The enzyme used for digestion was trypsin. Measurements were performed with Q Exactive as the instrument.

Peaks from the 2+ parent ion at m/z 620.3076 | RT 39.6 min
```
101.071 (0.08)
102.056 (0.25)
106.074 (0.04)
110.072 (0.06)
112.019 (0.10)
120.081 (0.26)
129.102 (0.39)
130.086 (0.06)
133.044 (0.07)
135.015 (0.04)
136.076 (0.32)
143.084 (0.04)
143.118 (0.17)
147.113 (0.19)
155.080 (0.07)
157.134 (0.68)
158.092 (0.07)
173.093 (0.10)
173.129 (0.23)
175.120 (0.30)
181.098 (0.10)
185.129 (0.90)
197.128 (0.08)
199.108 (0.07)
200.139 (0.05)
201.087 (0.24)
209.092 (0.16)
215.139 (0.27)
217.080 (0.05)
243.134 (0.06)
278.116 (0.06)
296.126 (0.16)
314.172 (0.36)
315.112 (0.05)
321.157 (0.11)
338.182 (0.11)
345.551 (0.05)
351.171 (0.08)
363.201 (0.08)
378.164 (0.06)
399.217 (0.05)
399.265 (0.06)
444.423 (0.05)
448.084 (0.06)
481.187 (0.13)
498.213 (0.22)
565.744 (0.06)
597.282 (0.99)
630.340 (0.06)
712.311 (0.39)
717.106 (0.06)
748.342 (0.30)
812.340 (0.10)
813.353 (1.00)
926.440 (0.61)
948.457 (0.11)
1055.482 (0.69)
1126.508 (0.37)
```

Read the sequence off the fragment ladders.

The precursor ion (m/z 620.3076, charge 2+) has a neutral mass of 1238.601 Da.

y series (read from the C-terminus; start 19.018, water plus a proton):
y1 175.120: +156.102 = R
y2 338.182: +163.062 = Y
y3 498.213: +160.031 = C(+57.02)
y4 597.282: +99.069 = V
y5 712.311: +115.029 = D
y6 813.353: +101.042 = T
y7 926.440: +113.087 = L/I
y8 1055.482: +129.042 = E
Difference between MH+ and the last y ion: 184.13 = possibly A + L/I

The b ladder begins at 1.007 (a proton) and is read from the N-terminus:
b2 185.129: +184.122 = possibly A + L/I
b3 314.172: +129.043 = E

The steps fix (184.122 Da)ELTDVC(+57.02)YR, where a mass stands for residues that they leave open. L = Leu or Ile.

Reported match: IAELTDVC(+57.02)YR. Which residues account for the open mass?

IA accounts for the 184.122 gap (calc. 184.121).
Calculated mass 1238.597 Da; observed 1238.601 Da.

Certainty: near certain, 99%
Fragment matches: y1 175.12 | y2 338.18 | y3 498.21 | y4 597.28 | y5 712.31 | y6 813.35 | y7 926.44 | y8 1055.48 | b2 185.13 | b3 314.17 | y1-NH3 158.09 | y2-NH3 321.16 | y3-NH3 481.19 | a2 157.13 | int AE-CO 173.09 | int LT-H2O 197.13 | int AE 201.09 | int LT 215.14 | int TD 217.08 | int EL 243.13 | Imm-E 102.06 | Imm-C(cam) 133.04 | Imm-Y 136.08